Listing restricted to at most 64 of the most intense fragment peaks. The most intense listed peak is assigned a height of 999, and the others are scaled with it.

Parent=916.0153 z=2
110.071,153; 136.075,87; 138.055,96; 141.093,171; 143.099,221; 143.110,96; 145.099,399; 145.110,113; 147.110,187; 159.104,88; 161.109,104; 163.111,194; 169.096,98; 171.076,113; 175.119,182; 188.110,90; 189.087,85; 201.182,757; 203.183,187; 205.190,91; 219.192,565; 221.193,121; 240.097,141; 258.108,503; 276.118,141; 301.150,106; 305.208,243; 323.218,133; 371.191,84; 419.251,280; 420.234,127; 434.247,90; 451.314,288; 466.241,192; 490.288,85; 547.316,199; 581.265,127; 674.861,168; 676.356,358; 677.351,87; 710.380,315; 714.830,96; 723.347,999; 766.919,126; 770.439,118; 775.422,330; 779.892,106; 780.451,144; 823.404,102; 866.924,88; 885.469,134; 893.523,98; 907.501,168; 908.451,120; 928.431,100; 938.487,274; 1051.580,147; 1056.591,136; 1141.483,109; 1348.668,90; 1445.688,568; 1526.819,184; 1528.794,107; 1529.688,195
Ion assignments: 136.08 is imm. Y | 419.25 is b1+ | 451.31 is y1+ | 547.32 is b2+ | 676.36 is b3+ | 775.42 is b4+ | 780.45 is y4+ | 893.52 is y5+ | 907.50 is precursor-NH3++ | 938.49 is b5+ | 1051.58 is b6+ | 1056.59 is y6+
Best candidate: (+304.21)-NQEVYLSNQK(+304.21), probability 99%
Formula: C66[13C]14H131N21[15N]2O25
Matched intensity: 20%
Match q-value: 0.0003

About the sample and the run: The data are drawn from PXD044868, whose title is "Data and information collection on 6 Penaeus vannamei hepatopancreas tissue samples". The sample was prepared from Penaeus vannamei. Sample conditions: material: hepatopancreas; treatment: white spot syndrome virus infection; time: 12 h post infection. Digestion: trypsin. Analysis was carried out on Q Exactive HF.